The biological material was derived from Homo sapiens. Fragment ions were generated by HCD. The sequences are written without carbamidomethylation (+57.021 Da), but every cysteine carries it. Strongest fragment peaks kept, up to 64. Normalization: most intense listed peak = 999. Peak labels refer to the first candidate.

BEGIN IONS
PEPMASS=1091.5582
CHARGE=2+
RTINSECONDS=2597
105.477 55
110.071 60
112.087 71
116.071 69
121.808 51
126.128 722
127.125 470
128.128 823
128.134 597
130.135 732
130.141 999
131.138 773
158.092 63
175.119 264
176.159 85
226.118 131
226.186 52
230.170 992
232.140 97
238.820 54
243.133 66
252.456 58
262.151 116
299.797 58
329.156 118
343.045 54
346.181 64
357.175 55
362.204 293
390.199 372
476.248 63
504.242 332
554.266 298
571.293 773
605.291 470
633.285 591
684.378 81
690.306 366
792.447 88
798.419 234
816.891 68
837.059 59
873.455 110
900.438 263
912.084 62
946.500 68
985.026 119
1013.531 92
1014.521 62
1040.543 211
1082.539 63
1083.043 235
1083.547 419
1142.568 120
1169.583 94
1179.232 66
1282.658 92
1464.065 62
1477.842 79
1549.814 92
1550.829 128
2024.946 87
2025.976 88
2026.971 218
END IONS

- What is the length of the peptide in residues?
  Residues: 19.

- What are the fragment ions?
  112.09: Imm-R-NH3, 158.09: y1-NH3, 175.12: y1, 232.14: y2, 329.16: y3-NH3, 346.18: y3, 357.18: internal-LEN, 554.27: y5-NH3, 571.29: y5, 684.38: y6, 798.42: y7, 900.44: b8, 1040.54: y9, 1082.54: precursor-H2O²⁺, 1083.04: precursor-NH3²⁺, 1083.55: precursor-NH3²⁺ M+1, 1142.57: b10, 1169.58: y10, 1282.66: y11, 1549.81: y14, 1550.83: y14 M+1

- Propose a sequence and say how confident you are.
  TKCNEGPILELENLPQNGR (90%)

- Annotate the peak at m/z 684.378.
  The signal at m/z 684.378 is annotated y6: the last 6 residues (LPQNGR), charge 1+.

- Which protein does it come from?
  Urokinase plasminogen activator surface receptor (PLAUR, Q03405), residues 196 to 214.

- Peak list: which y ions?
  y1, y2, y3, y5, y6, y7, y9, y10, y11 and y14.

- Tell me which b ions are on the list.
  b8 and b10.